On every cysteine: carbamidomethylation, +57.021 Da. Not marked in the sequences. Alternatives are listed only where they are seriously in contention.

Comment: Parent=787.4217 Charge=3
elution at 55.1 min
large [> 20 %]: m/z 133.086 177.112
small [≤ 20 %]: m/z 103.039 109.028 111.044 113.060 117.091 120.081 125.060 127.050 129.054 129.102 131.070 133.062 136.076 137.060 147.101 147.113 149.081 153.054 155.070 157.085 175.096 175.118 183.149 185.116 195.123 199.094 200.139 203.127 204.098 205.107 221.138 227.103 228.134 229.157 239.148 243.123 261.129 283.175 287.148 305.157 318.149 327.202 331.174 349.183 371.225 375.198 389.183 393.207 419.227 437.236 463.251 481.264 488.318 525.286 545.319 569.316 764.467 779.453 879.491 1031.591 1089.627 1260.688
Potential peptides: {"NLVSEAVTSAGAGNPIDYLSILR": "probable"}
Modified residues: none
Precursor mass error: +2.1 ppm
Share of listed intensity explained: 16%
Bonds covered: 8 of 22
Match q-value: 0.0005
Matched peaks:
- a2, 200.139
- b2, 228.134
- b3, 327.202
- y9, 1089.627
- y7, 879.491
- imm. Y, 136.076
- y9++, 545.319
- y6, 764.467
- y4, 488.318
- y1, 175.118
- y11, 1260.688

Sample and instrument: The origin of the sample is Arabidopsis thaliana. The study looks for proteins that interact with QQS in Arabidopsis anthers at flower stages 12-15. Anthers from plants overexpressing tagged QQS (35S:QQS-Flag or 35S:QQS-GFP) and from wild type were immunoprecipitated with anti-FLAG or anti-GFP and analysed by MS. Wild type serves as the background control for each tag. The sample: material: anthers; time: flower stage 12-15; genotype: wild type; extract: anti-FLAG immunoprecipitation. The digesting enzyme was trypsin. Spectra from LTQ, fragmentation method HCD.